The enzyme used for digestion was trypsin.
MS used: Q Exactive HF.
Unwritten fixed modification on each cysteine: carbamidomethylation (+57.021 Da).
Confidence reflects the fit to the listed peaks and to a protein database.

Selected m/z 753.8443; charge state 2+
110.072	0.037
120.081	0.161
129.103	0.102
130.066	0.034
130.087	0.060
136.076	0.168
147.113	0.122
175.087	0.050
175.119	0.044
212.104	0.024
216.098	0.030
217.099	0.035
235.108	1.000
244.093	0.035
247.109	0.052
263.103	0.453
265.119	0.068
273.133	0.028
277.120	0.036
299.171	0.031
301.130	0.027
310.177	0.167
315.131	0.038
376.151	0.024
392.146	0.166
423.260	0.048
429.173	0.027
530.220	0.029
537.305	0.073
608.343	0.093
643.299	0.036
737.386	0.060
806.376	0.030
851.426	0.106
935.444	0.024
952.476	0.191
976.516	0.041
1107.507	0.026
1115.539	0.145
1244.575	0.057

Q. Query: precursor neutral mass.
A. It comes to 1505.674 Da, via (m/z − 1.00728) × 2.

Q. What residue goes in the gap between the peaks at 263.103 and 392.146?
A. Subtraction gives 129.043, which matches the residue mass of glutamine (Q) with deamidation (129.043).

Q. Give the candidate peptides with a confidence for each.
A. DFQ(deam)YTNEANIYK
Certainty: 0.99

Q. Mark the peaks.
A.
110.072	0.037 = n/a
120.081	0.161 = imm F
129.103	0.102 = y1-18
130.066	0.034 = n/a
130.087	0.060 = y1-17
136.076	0.168 = imm Y
147.113	0.122 = y1
175.087	0.050 = n/a
175.119	0.044 = n/a
212.104	0.024 = n/a
216.098	0.030 = internal TN
217.099	0.035 = n/a
235.108	1.000 = a2
244.093	0.035 = internal NE
247.109	0.052 = internal YT-18
263.103	0.453 = b2
265.119	0.068 = internal YT
273.133	0.028 = n/a
277.120	0.036 = internal FQ(deam)
299.171	0.031 = internal ANI
301.130	0.027 = n/a
310.177	0.167 = y2
315.131	0.038 = internal NEA
376.151	0.024 = n/a
392.146	0.166 = b3
423.260	0.048 = y3
429.173	0.027 = internal NEAN
530.220	0.029 = n/a
537.305	0.073 = y4
608.343	0.093 = y5
643.299	0.036 = n/a
737.386	0.060 = y6
806.376	0.030 = n/a
851.426	0.106 = y7
935.444	0.024 = y8-17
952.476	0.191 = y8
976.516	0.041 = n/a
1107.507	0.026 = n/a
1115.539	0.145 = y9
1244.575	0.057 = y10

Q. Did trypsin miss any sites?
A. No site was missed.

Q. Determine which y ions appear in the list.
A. y1, y2, y3, y4, y5, y6, y7, y8, y9 and y10.

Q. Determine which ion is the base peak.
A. m/z 235.108 is assigned as a2, that is, the first 2 residues (DF), charge 1+, minus CO.

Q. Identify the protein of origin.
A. non-specific serine/threonine protein kinase (GEV33_009698, A0A8J6LAL0, Tenebrio molitor), residues 8703 to 8714; the same sequence is also encoded elsewhere (other genes: 1).